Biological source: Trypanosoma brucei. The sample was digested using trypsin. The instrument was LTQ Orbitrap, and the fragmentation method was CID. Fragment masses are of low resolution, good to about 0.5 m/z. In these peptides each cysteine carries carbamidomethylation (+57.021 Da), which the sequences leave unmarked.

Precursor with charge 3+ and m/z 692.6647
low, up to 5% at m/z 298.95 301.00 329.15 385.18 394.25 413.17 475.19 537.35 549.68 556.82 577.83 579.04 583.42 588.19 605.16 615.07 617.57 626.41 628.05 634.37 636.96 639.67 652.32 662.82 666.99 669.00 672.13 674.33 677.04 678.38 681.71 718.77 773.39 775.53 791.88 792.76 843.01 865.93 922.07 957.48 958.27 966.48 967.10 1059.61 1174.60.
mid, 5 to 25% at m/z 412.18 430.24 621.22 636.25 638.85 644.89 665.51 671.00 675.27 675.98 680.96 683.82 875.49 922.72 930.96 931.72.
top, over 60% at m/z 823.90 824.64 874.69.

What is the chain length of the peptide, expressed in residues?
19 residues long.

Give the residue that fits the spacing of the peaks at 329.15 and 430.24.
The gap equals 101.09 and corresponds to threonine (T), which has a residue mass of 101.05.

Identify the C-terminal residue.
Arginine (R)

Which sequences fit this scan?
GSALTPISM(ox)ESGNFDSKYR (secure)

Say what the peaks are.
329.15 b4; 412.18 b5-H2O; 413.17 b5-H2O iso1; 430.24 b5; 638.85 y17-H2O+++; 644.89 y17+++; 675.27 y11++; 718.77 y12++; 775.53 y13++; 823.90 y14++; 874.69 y15++; 930.96 y16++; 966.48 y17++